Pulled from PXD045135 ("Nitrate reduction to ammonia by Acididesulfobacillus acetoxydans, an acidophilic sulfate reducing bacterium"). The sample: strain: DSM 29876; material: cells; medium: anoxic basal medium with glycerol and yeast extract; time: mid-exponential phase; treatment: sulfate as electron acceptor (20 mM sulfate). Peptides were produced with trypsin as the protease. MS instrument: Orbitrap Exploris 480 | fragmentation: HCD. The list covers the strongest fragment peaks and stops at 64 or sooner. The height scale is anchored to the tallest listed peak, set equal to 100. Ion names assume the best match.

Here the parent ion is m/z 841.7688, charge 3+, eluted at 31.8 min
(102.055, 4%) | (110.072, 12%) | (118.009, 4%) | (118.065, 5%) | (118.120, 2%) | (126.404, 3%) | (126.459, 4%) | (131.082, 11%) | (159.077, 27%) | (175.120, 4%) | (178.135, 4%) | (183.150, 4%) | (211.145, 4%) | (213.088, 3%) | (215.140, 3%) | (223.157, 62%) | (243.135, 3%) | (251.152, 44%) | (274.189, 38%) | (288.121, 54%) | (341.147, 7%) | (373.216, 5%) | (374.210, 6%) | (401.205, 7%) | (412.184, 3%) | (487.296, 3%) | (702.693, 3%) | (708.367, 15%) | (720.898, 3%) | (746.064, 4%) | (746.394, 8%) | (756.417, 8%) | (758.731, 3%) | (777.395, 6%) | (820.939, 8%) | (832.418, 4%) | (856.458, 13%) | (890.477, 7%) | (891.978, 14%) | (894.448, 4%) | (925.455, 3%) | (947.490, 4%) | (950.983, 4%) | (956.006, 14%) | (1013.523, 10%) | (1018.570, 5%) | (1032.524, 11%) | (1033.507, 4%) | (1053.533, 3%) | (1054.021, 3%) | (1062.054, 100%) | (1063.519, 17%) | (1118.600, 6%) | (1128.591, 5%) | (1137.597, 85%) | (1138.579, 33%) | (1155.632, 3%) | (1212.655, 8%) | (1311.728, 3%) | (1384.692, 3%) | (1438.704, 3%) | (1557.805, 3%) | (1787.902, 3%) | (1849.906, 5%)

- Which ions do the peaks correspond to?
  y1+ (175.120); y2+ (274.189); y12++ (720.898); y13++ (756.417); y14++ (820.939); y15++ (856.458); y16++ (891.978); y17++ (956.006); y18++ (1013.523); y19++ (1062.054); y20++ (1118.600); y20+++ (746.064); b2+ (159.077); b3+ (288.121); b4+ (401.205); y17-NH3++ (947.490); y19-NH3++ (1053.533); a2+ (131.082); LP-CO internal (183.150); LP internal (211.145); PD internal (213.088); EL-CO internal (215.140); EL internal (243.135); PDQ internal (341.147); PDQA internal (412.184); immonium E (102.055); y20+++ isotope (746.394)

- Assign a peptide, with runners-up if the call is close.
  SAELPDQAAEAVQEEIRPISDVR 99%
Probably co-isolated: HIPIYLTEDMVGHKLGEFAPTR [z=3] - b2+ (251.152); y7+ (777.395); y8+ (890.477); y9+ (1018.570); y10+ (1155.632); y11+ (1212.655); y12+ (1311.728)